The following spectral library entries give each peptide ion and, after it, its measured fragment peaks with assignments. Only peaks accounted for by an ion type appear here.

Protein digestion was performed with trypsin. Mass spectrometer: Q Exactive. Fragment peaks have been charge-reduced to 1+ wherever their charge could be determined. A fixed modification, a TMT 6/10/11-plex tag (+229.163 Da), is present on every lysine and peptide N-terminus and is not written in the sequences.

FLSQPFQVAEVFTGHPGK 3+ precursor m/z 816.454
120.08: 12 (imm F),
171.11: 3 (int VA),
201.09: 4 (int AE),
217.13: 10 (int PF-CO),
230.17: 34 (intact tag),
245.13: 6 (int PF),
373.19: 24 (int QPF),
376.28: 23 (y1),
377.24: 10 (b1),
433.30: 11 (y2),
490.32: 11 (b2),
530.35: 100 (y3),
559.35: 4 (b3-H2O),
577.35: 13 (b3),
677.42: 8 (a4),
687.40: 16 (b4-H2O),
705.41: 71 (b4),
724.43: 7 (y5),
802.47: 9 (b5),
825.48: 7 (y6),
921.54: 6 (a6),
949.53: 20 (b6),
972.55: 7 (y7),
1077.59: 20 (b7),
1176.66: 14 (b8),
1247.70: 4 (b9),
1376.74: 5 (b10)
How sure: 99%